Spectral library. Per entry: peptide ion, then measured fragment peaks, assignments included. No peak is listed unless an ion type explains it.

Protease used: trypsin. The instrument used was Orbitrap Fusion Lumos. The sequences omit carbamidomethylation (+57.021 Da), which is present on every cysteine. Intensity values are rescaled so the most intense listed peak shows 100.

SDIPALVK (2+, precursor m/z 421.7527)
129.102	39	y1-18
147.113	20	y1
175.071	18	a2
203.066	29	b2
228.171	2	y2-18
246.181	20	y2
282.181	85	int. IPA
359.265	14	y3
381.250	24	int. PALV
395.265	4	int. IPAL
397.207	2	int. DIPA
430.303	12	y4
527.355	100	y5
640.438	15	y6
755.472	3	y7
Probability correct: 99%